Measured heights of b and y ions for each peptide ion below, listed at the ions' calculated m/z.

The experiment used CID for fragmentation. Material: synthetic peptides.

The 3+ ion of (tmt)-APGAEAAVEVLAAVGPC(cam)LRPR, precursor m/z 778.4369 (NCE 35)
272.172   3.0 [y_2]
301.207   9.0 [b_1]
428.273   3.0 [y_3]
455.282   1.0 [b_3]
477.769   2.0 [y_8++]
526.319   1.0 [b_4]
541.357   1.0 [y_4]
548.806   2.0 [y_10++]
605.348   2.0 [y_11++]
655.361   15.0 [b_5]
719.403   6.0 [y_13++]
726.398   5.0 [b_6]
797.435   10.0 [b_7]
798.440   7.0 [y_6]
804.456   1.0 [y_15++]
839.975   5.0 [y_16++]
855.462   7.0 [y_7]
896.504   5.0 [b_8]
904.496   1.0 [y_17++]
954.530   8.0 [y_8]
968.525   5.0 [y_19++]
1017.052   100.0 [y_20++]
1025.567   10.0 [y_9]
1031.569   8.0 [b_19++]
1080.096   4.0 [b_20++]
1096.604   4.0 [y_10]
1124.615   4.0 [b_10]
1209.688   2.0 [y_11]
1308.757   2.0 [y_12]
1478.842   1.0 [b_14]

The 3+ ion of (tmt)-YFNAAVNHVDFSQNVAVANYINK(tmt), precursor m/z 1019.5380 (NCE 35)
376.276   18.6 [y_1]
490.319   17.1 [y_2]
540.302   4.3 [b_2]
561.329   2.9 [y_8++]
573.798   14.3 [b_8++]
603.403   18.6 [y_3]
610.864   2.9 [y_9++]
623.333   11.4 [b_9++]
654.345   7.1 [b_3]
667.885   5.7 [y_10++]
680.846   35.7 [b_10++]
725.382   2.9 [b_4]
731.914   2.9 [y_11++]
754.380   17.1 [b_11++]
766.466   17.1 [y_4]
775.430   20.0 [y_12++]
796.419   14.3 [b_5]
797.896   10.0 [b_12++]
861.925   14.3 [b_13++]
880.509   32.9 [y_5]
895.488   15.7 [b_6]
906.478   24.3 [y_14++]
918.947   51.4 [b_14++]
951.546   58.6 [y_6]
956.012   50.0 [y_15++]
968.481   100.0 [b_15++]
1004.000   38.6 [b_16++]
1009.530   7.1 [b_7]
1024.542   1.4 [y_16++]
1050.615   31.4 [y_7]
1053.534   77.1 [b_17++]
1081.563   7.1 [y_17++]
1089.052   57.1 [b_18++]
1121.652   47.1 [y_8]
1131.097   4.3 [y_18++]
1146.589   27.1 [b_8]
1166.616   1.4 [y_19++]
1202.135   5.7 [y_20++]
1220.720   15.7 [y_9]
1227.606   8.6 [b_20++]
1245.658   8.6 [b_9]
1259.156   14.3 [y_21++]
1284.148   11.4 [b_21++]
1332.690   7.1 [y_22++]
1334.763   17.1 [y_10]
1341.169   17.1 [b_22++]
1360.685   5.7 [b_10]
1462.822   4.3 [y_11]
1507.753   5.7 [b_11]
1549.854   7.1 [y_12]
1696.922   8.6 [y_13]
1722.844   4.3 [b_13]
1811.949   5.7 [y_14]

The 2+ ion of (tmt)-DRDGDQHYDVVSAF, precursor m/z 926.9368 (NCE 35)
345.197   5.2 [b_1]
501.298   1.0 [b_2]
527.249   9.4 [b_7++]
608.781   11.5 [b_8++]
616.325   10.4 [b_3]
619.278   1.0 [y_11++]
637.319   2.1 [y_6]
666.294   100.0 [b_9++]
673.347   1.0 [b_4]
676.791   2.1 [y_12++]
715.829   44.8 [b_10++]
754.842   2.1 [y_13++]
765.363   50.0 [b_11++]
788.374   40.6 [b_5]
800.383   36.5 [y_7]
808.879   6.2 [b_12++]
844.397   46.9 [b_13++]
916.432   1.0 [b_6]
937.441   1.0 [y_8]
1053.491   5.2 [b_7]
1065.500   5.2 [y_9]
1216.554   2.1 [b_8]
1237.548   4.2 [y_11]
1331.581   5.2 [b_9]
1508.676   3.1 [y_13]

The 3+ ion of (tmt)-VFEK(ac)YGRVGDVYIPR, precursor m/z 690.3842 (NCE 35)
272.172   5.0 [y_2]
329.239   5.0 [b_1]
388.231   1.0 [b_4++]
476.307   3.0 [b_2]
548.319   4.0 [y_4]
566.317   2.0 [y_10++]
576.324   18.0 [b_7++]
605.350   10.0 [b_3]
625.858   1.0 [b_8++]
647.388   67.0 [y_5]
654.369   3.0 [b_9++]
711.883   100.0 [b_10++]
732.902   21.0 [y_12++]
761.417   14.0 [b_11++]
762.414   5.0 [y_6]
775.455   8.0 [b_4]
797.423   3.0 [y_13++]
819.436   11.0 [y_7]
842.948   41.0 [b_12++]
870.957   21.0 [y_14++]
899.490   26.0 [b_13++]
918.504   8.0 [y_8]
938.518   4.0 [b_5]
948.017   5.0 [b_14++]
995.540   1.0 [b_6]
1151.641   3.0 [b_7]